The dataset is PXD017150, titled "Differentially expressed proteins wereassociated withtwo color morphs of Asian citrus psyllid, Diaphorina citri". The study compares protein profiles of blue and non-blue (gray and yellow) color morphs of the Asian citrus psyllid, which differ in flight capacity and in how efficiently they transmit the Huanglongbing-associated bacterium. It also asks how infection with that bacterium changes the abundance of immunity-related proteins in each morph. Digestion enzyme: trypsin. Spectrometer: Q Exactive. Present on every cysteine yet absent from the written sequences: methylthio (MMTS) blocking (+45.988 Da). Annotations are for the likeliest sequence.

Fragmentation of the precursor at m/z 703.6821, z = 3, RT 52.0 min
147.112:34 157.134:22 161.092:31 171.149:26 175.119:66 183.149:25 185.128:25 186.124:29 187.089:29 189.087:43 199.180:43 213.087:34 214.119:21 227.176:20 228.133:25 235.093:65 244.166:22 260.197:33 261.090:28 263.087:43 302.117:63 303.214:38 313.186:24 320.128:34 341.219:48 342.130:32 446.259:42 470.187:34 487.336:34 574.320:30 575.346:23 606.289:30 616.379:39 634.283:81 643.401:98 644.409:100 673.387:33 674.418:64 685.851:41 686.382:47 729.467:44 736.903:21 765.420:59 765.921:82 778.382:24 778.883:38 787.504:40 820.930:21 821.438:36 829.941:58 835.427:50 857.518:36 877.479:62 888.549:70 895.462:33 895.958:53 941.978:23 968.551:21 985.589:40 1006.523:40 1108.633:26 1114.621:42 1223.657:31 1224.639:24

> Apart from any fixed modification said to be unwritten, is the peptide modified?
The answer is no.

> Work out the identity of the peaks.
mz,ion
175.119,y1 +R
303.214,y2 +K
487.336,y4 +AI
616.379,y5 +E
729.467,y6 +L
857.518,y7 +Q
985.589,y8 +Q
1114.621,y9 +E
686.382,y12^2 +GSL
736.903,y13^2 +T
765.420,y14^2 +G
829.941,y15^2 +E
895.462,y16^2 +M
189.087,b2 +TS
320.128,b3 +M
968.551,y8-17
820.930,y15-18^2
302.117,b3-18
161.092,a2
765.921,y14^2 13C
821.438,y15-18^2 13C
895.958,y16^2 13C

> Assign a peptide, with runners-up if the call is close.
TSMMEGTGSLEQQLEAIKR [0.99]
Likely co-fragmented peptide: KACWVPDEQEGFVQGEIK/3 at m/z 703.66, with y1 147.112, y2 260.197, y4 446.259, y5 574.320, b5 634.283, y6 673.387, y8 877.479, y9 1006.523